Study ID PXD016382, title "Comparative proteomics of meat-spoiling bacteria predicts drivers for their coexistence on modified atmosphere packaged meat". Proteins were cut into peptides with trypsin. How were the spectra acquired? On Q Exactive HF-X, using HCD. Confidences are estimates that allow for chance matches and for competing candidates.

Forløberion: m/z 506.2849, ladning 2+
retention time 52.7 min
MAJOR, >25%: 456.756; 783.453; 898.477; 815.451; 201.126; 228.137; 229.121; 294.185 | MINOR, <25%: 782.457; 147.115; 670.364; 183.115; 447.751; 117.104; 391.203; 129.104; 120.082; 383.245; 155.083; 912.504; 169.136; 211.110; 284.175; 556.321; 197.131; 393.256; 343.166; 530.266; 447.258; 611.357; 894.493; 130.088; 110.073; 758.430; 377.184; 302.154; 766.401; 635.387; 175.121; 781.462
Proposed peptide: LDINYVFK (0.99)
Modifications: none | Calculated mass: 1010.5437 Da | Precursor error: +11.4 ppm | Bond coverage: 7 of 7 | Order not shown by the fragments: none
Ions assigned: y1 +K 147.12, y2 +F 294.19, y3 +V 393.26, y4 +Y 556.32, y5 +N 670.36, y6 +I 783.45, y7 +D 898.48, b2 +LD 229.12, y1-H2O 129.10, y1-NH3 130.09, b2-H2O 211.11, a2 201.13, internal IN 228.14, internal DIN 343.17, internal NYV 377.18, internal INY 391.20, Imm-F 120.08